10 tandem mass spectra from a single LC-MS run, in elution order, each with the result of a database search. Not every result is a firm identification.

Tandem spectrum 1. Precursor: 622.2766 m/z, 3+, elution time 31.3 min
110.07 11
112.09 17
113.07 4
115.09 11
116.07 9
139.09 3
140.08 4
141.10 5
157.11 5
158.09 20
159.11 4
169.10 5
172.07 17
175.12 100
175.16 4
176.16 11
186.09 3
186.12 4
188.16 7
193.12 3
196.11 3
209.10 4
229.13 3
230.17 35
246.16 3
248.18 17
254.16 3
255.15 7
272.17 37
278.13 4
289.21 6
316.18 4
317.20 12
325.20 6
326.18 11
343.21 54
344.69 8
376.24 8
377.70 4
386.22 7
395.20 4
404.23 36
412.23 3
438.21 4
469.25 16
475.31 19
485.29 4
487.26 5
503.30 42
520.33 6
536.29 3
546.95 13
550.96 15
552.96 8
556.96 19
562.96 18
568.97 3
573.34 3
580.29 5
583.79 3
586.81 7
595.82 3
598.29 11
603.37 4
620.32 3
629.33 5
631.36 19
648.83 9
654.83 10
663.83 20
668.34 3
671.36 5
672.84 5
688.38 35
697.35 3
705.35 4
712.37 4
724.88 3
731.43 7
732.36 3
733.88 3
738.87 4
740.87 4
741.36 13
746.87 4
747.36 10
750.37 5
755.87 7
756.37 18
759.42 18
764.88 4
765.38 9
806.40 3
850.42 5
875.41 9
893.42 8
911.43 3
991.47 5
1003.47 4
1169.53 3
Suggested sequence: [+229.1629]-SSVQGASS[+79.9663]REGS[+79.9663]PAR [likely, 65%]; alternatively [+229.1629]-SSVQGAS[+79.9663]SREGS[+79.9663]PAR [unlikely, 30%]
Fragment ions (best match):
175.12	y1 +R
246.16	y2 +A
343.21	y3 +P
317.20	b1 +[+229.1629]-S
404.23	b2 +S
503.30	b3 +V
631.36	b4 +Q
688.38	b5 +G
759.42	b6 +A
157.11	y1-H2O
158.09	y1-NH3
229.13	y2-NH3
325.20	y3-H2O
326.18	y3-NH3
412.23	y4-H3PO4
469.25	y5-H3PO4
598.29	y6-H3PO4
377.70	y7-H3PO4^2+
386.22	b2-H2O
485.29	b3-H2O
671.36	b5-NH3
536.29	b9-H3PO4^2+
629.33	b11-H3PO4^2+
289.21	a1
376.24	a2
475.31	a3
603.37	a4
731.43	a6
141.10	PA-CO internal
169.10	PA internal
186.09	QG internal
112.09	immonium R-NH3
230.17	tag ion

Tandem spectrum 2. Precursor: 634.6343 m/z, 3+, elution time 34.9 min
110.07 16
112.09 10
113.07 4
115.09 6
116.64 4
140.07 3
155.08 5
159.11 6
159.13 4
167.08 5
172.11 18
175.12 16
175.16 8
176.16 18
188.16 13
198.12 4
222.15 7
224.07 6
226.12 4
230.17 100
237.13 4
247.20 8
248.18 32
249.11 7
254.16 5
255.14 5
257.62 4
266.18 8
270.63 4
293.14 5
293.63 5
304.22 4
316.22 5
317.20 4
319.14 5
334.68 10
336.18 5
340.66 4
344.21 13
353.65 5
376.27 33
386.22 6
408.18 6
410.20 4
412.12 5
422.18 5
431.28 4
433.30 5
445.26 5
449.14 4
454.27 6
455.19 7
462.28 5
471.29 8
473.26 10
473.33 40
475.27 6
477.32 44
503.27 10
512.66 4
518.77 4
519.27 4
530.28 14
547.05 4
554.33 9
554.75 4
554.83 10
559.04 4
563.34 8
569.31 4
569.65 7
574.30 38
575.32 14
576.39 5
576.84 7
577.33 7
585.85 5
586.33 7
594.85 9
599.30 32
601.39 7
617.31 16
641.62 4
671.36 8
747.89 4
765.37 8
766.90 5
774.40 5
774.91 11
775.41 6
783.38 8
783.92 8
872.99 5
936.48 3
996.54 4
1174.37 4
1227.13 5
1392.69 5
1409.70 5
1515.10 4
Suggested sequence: [+229.1629]-NEGSPS[+79.9663]PRQS[+79.9663]PK[+229.1629] [likely, 70%]; alternatively [+229.1629]-NEGS[+79.9663]PSPRQS[+79.9663]PK[+229.1629] [unlikely, 25%]
Fragment ions (best match):
376.27	y1 +K[+229.1629]
473.33	y2 +P
344.21	b1 +[+229.1629]-N
473.26	b2 +E
530.28	b3 +G
617.31	b4 +S
462.28	y6-H3PO4^2+
599.30	b4-H2O
783.38	b6-H3PO4
518.77	b8-H3PO4^2+
316.22	a1
445.26	a2
112.09	immonium R-NH3
230.17	tag ion
519.27	b8-H3PO4^2+ isotope

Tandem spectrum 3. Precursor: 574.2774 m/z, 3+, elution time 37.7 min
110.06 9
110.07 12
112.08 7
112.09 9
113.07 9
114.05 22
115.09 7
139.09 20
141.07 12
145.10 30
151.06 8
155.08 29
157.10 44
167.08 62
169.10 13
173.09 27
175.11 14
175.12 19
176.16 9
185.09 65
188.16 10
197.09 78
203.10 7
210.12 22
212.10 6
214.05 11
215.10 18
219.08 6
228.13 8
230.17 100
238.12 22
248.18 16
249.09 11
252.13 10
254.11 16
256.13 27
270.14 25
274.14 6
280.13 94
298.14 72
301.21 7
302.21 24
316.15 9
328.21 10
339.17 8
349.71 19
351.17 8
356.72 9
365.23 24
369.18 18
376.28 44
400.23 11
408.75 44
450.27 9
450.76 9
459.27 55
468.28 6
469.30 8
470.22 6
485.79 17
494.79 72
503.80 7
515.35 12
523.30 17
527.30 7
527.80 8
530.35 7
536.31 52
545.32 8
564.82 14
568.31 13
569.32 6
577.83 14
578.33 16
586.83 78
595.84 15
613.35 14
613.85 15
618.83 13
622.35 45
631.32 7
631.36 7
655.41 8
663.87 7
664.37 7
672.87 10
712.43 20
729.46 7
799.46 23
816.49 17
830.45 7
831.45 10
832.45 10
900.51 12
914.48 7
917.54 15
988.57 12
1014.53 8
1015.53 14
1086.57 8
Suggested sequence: [+42.0106]-ATTATM[+15.9949]ATSGS[+79.9663]ARK[+229.1629] [probable, 95%]
Fragment ions:
376.28	y1 +K[+229.1629]
302.21	y3^2+ +AR
114.05	b1 +[+42.0106]-A
215.10	b2 +T
316.15	b3 +T
515.35	y2-NH3
729.46	y5-H3PO4
365.23	y5-H3PO4^2+
816.49	y6-H3PO4
408.75	y6-H3PO4^2+
917.54	y7-H3PO4
459.27	y7-H3PO4^2+
988.57	y8-H3PO4
494.79	y8-H3PO4^2+
568.31	y9-H3PO4^2+
618.83	y10-H3PO4^2+
197.09	b2-H2O
298.14	b3-H2O
369.18	b4-H2O
470.22	b5-H2O
256.13	TTA-H2O internal
274.14	TTA internal
112.09	immonium R-NH3
230.17	tag ion

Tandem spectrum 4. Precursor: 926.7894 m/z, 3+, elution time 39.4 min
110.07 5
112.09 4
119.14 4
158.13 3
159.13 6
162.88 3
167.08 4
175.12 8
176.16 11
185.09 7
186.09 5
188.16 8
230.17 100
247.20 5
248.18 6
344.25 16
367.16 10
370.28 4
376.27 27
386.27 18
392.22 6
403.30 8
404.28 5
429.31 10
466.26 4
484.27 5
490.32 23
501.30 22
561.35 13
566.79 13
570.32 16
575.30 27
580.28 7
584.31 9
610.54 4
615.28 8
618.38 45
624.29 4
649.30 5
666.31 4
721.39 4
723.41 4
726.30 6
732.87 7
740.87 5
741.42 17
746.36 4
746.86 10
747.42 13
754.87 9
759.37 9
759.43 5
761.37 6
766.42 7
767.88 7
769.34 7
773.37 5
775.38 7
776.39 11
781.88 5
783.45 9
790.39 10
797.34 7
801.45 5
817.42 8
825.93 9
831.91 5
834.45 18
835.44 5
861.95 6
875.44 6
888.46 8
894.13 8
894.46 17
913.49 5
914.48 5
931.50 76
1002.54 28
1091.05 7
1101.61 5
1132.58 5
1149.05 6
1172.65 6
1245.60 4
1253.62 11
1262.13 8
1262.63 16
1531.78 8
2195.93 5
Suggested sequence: [+229.1629]-RDS[+79.9663]GRPPGDSSGQAVAPSEGANK[+229.1629] [probable, 90%]
Fragment ions:
376.27	y1 +K[+229.1629]
490.32	y2 +N
561.35	y3 +A
618.38	y4 +G
747.42	y5 +E
834.45	y6 +S
931.50	y7 +P
466.26	y7^2+
1002.54	y8 +A
1101.61	y9 +V
1172.65	y10 +A
1531.78	y14
386.27	b1 +[+229.1629]-R
501.30	b2 +D
624.29	b9^2+
817.42	y6-NH3
913.49	y7-H2O
914.48	y7-NH3
484.27	b2-NH3
570.32	b3-H3PO4
783.45	b5-H3PO4
392.22	b5-H3PO4^2+
575.30	b9-H3PO4^2+
754.87	b13-H3PO4^2+
790.39	b14-H3PO4^2+
875.44	b16-H3PO4^2+
894.13	p-H3PO4^3+
167.08	PS-H2O internal
185.09	PS internal
186.09	GQ internal
367.16	PPGD internal
112.09	immonium R-NH3
230.17	tag ion
894.46	p-H3PO4^3+ isotope

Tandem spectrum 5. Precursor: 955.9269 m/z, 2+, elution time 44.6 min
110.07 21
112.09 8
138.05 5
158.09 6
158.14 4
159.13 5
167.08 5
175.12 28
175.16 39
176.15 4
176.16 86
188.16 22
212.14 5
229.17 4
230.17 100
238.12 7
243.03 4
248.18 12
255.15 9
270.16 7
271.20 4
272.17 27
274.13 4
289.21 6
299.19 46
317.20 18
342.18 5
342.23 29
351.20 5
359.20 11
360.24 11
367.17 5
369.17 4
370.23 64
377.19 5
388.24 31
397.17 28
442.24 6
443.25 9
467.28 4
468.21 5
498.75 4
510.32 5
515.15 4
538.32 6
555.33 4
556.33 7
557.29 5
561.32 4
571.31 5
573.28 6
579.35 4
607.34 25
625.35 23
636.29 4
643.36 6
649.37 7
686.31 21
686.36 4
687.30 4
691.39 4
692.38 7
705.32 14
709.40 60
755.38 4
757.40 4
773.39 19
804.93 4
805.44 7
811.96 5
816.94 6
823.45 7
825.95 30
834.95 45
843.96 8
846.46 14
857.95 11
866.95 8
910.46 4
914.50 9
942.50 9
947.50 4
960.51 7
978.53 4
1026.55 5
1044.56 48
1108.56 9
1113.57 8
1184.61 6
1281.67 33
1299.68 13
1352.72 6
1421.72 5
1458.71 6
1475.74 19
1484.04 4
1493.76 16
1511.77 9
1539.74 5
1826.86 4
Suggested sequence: [+229.1629]-S[+79.9663]APAS[+79.9663]PTHPGLM[+15.9949]SPR [likely, 75%]; alternatively [+229.1629]-S[+79.9663]APASPT[+79.9663]HPGLM[+15.9949]SPR [unlikely, 20%]
Fragment ions (best match):
175.12	y1 +R
272.17	y2 +P
359.20	y3 +S
773.39	y7
910.46	y8 +H
1108.56	y10 +PT
397.17	b1 +[+229.1629]-S[+79.9663]
468.21	b2 +A
636.29	b4 +PA
158.09	y1-NH3
255.15	y2-NH3
342.18	y3-NH3
442.24	y4-CH4SO
709.40	y7-CH4SO
755.38	y7-H2O
846.46	y8-CH4SO
947.50	y9-CH4SO
1044.56	y10-CH4SO
370.23	b2-H3PO4
467.28	b3-H3PO4
538.32	b4-H3PO4
705.32	b5-H3PO4
369.17	a1
110.07	immonium H
112.09	immonium R-NH3
230.17	tag ion

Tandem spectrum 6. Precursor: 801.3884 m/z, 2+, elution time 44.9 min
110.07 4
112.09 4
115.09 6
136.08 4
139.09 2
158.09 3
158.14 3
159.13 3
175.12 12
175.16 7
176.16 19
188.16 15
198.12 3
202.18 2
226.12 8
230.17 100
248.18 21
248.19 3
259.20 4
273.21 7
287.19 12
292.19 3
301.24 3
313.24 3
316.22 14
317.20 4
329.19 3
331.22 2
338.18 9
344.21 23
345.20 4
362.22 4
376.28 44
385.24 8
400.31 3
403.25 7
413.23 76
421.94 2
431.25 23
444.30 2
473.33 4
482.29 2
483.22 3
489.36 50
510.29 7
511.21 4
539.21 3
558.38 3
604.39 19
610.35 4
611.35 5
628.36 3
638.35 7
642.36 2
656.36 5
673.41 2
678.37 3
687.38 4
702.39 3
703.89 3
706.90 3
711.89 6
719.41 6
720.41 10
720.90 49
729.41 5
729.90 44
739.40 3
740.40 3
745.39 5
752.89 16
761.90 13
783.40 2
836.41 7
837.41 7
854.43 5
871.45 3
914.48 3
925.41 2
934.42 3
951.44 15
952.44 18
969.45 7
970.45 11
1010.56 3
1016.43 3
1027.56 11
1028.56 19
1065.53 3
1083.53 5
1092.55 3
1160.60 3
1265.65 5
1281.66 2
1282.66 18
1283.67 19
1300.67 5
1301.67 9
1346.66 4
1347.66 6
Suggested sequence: [+229.1629]-GGS[+79.9663]PQM[+15.9949]DDIK[+229.1629] [confident, 99%]
Fragment ions:
376.28	y1 +K[+229.1629]
489.36	y2 +I
604.39	y3 +D
719.41	y4 +D
287.19	b1 +[+229.1629]-G
344.21	b2 +G
511.21	b3 +S[+79.9663]
702.39	y4-NH3
1027.56	y7-CH4SO
413.23	b3-H3PO4
510.29	b4-H3PO4
638.35	b5-H3PO4
259.20	a1
316.22	a2
483.22	a3
230.17	tag ion

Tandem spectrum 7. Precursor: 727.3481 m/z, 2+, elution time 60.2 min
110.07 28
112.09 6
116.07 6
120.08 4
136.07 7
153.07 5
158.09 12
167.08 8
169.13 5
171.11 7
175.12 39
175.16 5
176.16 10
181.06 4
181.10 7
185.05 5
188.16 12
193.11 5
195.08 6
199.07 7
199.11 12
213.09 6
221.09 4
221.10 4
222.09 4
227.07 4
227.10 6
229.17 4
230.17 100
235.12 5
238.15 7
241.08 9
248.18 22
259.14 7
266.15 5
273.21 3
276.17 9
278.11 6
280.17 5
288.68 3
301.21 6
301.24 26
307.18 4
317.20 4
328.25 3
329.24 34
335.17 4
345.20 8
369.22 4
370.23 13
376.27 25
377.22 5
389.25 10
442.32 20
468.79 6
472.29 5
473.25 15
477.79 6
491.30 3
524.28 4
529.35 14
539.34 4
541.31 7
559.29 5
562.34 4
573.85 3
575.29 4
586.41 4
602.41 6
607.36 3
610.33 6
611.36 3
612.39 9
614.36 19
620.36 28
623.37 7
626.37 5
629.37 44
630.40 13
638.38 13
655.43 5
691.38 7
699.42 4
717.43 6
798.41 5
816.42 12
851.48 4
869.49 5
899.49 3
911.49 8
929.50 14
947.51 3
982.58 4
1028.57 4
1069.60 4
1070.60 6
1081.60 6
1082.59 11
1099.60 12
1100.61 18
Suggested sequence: [+229.1629]-VLSTSS[+79.9663]T[+79.9663]LTR [probable, 90%]; alternatively [+229.1629]-VLSTS[+79.9663]ST[+79.9663]LTR [unlikely, 5%]
Fragment ions (best match):
175.12	y1 +R
276.17	y2 +T
389.25	y3 +L
329.24	b1 +[+229.1629]-V
442.32	b2 +L
529.35	b3 +S
630.40	b4 +T
717.43	b5 +S
158.09	y1-NH3
259.14	y2-NH3
472.29	y4-H3PO4
612.39	b4-H2O
699.42	b5-H2O
301.24	a1
602.41	a4
112.09	immonium R-NH3
230.17	tag ion

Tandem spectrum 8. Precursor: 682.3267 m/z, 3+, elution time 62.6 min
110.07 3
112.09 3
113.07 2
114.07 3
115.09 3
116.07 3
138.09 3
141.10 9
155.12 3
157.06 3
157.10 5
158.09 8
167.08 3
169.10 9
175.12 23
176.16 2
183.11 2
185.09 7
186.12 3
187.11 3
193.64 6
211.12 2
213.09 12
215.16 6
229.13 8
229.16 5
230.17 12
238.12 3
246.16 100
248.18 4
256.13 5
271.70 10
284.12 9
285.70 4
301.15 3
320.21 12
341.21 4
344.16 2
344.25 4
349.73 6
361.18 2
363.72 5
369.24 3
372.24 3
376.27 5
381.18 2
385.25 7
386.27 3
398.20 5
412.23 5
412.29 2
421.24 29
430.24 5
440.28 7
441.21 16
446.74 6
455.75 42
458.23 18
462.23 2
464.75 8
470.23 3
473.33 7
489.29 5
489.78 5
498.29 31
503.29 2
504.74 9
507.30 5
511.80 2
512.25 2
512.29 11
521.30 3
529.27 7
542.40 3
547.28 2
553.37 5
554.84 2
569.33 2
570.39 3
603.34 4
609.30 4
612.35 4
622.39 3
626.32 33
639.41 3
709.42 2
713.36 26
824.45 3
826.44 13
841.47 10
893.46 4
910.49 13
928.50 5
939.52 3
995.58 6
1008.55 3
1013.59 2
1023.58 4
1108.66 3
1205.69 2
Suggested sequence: [+229.1629]-RALS[+79.9663]SDS[+79.9663]ILSPAPDAR [probable, 95%]
Fragment ions:
175.12	y1 +R
246.16	y2 +A
361.18	y3 +D
458.23	y4 +P
529.27	y5 +A
626.32	y6 +P
713.36	y7 +S
826.44	y8 +L
939.52	y9 +I
386.27	b1 +[+229.1629]-R
193.64	b1^2+
229.16	b2^2+ +A
570.39	b3 +L
285.70	b3^2+
470.23	b6^2+ +S[+79.9663]SD
158.09	y1-NH3
229.13	y2-NH3
344.16	y3-NH3
441.21	y4-NH3
512.25	y5-NH3
609.30	y6-NH3
1008.55	y10-H3PO4
440.28	b2-NH3
553.37	b3-NH3
639.41	b4-H3PO4
320.21	b4-H3PO4^2+
363.72	b5-H3PO4^2+
841.47	b6-H3PO4
421.24	b6-H3PO4^2+
504.74	b7-H3PO4^2+
542.40	a3
141.10	PA-CO internal
157.10	SP-CO internal
167.08	SP-H2O internal
169.10	PA internal
185.09	SP internal
213.09	PD internal
238.12	SPA-H2O internal
256.13	SPA internal
284.12	APD internal
381.18	PAPD internal
112.09	immonium R-NH3
230.17	tag ion

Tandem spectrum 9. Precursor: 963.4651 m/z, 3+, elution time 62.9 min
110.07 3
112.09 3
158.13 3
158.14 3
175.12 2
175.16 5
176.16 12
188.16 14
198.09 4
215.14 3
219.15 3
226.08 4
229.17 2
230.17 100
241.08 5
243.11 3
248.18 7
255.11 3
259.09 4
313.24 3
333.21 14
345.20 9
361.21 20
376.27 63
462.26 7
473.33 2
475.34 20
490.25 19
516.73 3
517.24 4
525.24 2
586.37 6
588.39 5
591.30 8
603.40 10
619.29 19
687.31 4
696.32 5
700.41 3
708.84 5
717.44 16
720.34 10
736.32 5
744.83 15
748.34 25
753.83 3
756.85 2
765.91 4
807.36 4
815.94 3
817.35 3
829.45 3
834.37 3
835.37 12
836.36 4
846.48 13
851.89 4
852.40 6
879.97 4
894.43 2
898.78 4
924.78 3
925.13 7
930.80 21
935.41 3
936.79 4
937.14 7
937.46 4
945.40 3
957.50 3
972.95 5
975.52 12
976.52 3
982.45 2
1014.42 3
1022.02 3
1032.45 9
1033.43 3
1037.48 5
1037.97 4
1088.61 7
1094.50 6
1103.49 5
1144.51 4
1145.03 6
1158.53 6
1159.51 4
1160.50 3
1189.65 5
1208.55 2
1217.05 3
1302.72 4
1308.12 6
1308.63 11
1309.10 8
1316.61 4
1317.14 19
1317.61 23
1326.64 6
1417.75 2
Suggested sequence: [+229.1629]-MEEESQS[+79.9663]QGRDLTLEENQVK[+229.1629] [probable, 95%]
Fragment ions:
376.27	y1 +K[+229.1629]
475.34	y2 +V
603.40	y3 +Q
717.44	y4 +N
846.48	y5 +E
975.52	y6 +E
1088.61	y7 +L
1189.65	y8 +T
815.94	y12^2+
361.21	b1 +[+229.1629]-M
490.25	b2 +E
619.29	b3 +E
748.34	b4 +E
835.37	b5 +S
586.37	y3-NH3
700.41	y4-NH3
829.45	y5-NH3
1032.45	b7-H3PO4
1160.50	b8-H3PO4
687.31	b10-H3PO4^2+
744.83	b11-H3PO4^2+
851.89	b13-H3PO4^2+
972.95	b15-H3PO4^2+
1037.48	b16-H3PO4^2+
1094.50	b17-H3PO4^2+
1158.53	b18-H3PO4^2+
333.21	a1
462.26	a2
591.30	a3
720.34	a4
930.80	p-H3PO4^3+
215.14	LT internal
241.08	EE-H2O internal
243.11	NQ internal
259.09	EE internal
112.09	immonium R-NH3
230.17	tag ion
852.40	b13-H3PO4^2+ isotope

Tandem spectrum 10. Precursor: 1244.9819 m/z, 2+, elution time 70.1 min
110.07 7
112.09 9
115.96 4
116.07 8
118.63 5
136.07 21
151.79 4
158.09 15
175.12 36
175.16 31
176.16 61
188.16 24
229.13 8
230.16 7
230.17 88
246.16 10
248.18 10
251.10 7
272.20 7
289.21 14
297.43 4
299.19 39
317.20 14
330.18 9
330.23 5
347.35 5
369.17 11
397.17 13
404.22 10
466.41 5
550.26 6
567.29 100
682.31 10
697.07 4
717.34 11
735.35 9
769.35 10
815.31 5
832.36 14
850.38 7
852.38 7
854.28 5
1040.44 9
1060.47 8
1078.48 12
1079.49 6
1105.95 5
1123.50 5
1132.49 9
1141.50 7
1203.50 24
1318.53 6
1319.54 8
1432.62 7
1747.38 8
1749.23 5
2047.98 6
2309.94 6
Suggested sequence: [+229.1629]-S[+79.9663]M[+15.9949]GYDDLDYGM[+15.9949]MSDYGTAR [likely, 80%]; alternatively another sequence or form [unlikely, 20%]
Fragment ions:
175.12	y1 +R
246.16	y2 +A
404.22	y4 +GT
567.29	y5 +Y
682.31	y6 +D
769.35	y7 +S
397.17	b1 +[+229.1629]-S[+79.9663]
158.09	y1-NH3
229.13	y2-NH3
330.18	y3-NH3
550.26	y5-NH3
1040.44	y10-CH4SO
1203.50	y11-CH4SO
1318.53	y12-CH4SO
815.31	b5-CH4SO
369.17	a1
112.09	immonium R-NH3
136.07	immonium Y
230.17	tag ion
1319.54	y12-CH4SO isotope

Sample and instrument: Organism(s): Homo sapiens. The proteins had been digested by trypsin. The instrument used was Q Exactive.